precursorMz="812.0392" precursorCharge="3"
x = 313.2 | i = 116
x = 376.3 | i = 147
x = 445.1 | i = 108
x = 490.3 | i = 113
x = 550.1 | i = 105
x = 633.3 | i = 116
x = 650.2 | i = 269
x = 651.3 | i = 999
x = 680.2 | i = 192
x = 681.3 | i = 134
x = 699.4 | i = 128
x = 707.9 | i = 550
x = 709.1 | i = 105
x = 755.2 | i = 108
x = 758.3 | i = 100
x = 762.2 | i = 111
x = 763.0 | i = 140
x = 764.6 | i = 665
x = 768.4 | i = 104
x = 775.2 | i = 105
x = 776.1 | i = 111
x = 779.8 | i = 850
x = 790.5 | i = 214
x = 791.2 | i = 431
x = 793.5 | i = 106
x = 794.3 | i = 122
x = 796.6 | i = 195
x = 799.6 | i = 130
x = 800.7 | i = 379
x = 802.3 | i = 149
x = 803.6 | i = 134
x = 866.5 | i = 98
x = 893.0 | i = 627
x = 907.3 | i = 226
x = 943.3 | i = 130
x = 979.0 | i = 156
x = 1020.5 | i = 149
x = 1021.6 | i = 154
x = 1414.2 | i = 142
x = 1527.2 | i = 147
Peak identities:
- y(1) +K(tmt), 376.3
- y(2) +N, 490.3
- y(3) +C(cam), 650.2
- y(5) +QE, 907.3
- y(6) +L, 1020.5
- b(8)++, 651.3
- b(9)++ +L, 707.9
- b(10)++ +L, 764.6
- b(12)++ +QE, 893.0
- y(3)-NH3, 633.3
- b(10)-H2O++, 755.2
Rank 1: (tmt)-C(cam)NC(cam)DC(cam)TNFLLQEC(cam)NK(tmt), probable, 90%
Modifications: a TMT 6/10/11-plex tag on the N-terminus, carbamidomethylation on C1, carbamidomethylation on C3, carbamidomethylation on C5, carbamidomethylation on C13 and a TMT 6/10/11-plex tag on K15; Monoisotopic mass: 2433.0951 Da; Mass error: +0.3 ppm; Bonds covered: 6 of 14; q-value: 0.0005; Protein: Mediator of RNA polymerase II transcription subunit 24 (Med24, Q99K74); Species: Mus musculus

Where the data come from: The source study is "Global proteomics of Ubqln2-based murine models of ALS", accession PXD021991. Species listed for the study: Homo sapiens and Mus musculus. Experimental condition: material: hippocampus; tmt channels: Ubqln2 knockout and wild type littermates mixed; method: TMT10-plex SPS-MS3, Orbitrap Fusion; fraction: 4. Digestion protease: trypsin. Fragmentation | CID. Fragments were measured at unit resolution, so match them within 0.5 m/z.